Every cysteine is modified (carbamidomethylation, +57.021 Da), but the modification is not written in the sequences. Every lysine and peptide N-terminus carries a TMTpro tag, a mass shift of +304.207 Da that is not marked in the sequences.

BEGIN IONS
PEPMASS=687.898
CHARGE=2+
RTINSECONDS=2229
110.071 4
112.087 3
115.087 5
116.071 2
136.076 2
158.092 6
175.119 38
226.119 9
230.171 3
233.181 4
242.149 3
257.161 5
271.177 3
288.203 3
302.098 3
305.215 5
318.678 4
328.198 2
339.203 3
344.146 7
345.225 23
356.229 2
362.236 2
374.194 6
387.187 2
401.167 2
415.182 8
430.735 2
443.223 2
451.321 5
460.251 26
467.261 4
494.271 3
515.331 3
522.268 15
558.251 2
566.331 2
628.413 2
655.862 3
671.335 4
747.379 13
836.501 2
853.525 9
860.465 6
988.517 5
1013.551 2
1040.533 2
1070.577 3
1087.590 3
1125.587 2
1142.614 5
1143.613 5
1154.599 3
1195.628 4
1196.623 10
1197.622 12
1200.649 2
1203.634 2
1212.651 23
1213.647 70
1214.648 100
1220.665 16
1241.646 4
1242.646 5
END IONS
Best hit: GCPQLQVLR
Reliability: high, 99%
Modifications: only the fixed ones
Formula: C53[13C]7H104N16[15N]2O16S
Calculated monoisotopic mass: 1373.7774 Da
Share of listed intensity explained: 25%
Measured neutral mass: 1373.781 Da
Order not fixed by the main ion series: P3-Q4
Matched peaks: y1 = 175.119, y2 = 288.203, y4 = 515.331, y5 = 628.413, y7 = 853.525, y8 = 1013.551, b1 = 362.236, b2 = 522.268, b4 = 747.379, b5 = 860.465, b6 = 988.517, b7 = 1087.590, y1-17 = 158.092, y2-17 = 271.177, y7-17 = 836.501, b7-17 = 1070.577, a2 = 494.271, int. PQL = 339.203, int. PQLQ = 467.261, int. PQLQV = 566.331, immonium R-17 = 112.087, tag ion = 305.215

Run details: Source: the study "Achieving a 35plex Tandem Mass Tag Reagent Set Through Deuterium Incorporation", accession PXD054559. Sample species: Homo sapiens. Recorded for this sample: material: cells. Digested with trypsin. MS/MS fragmentation: HCD.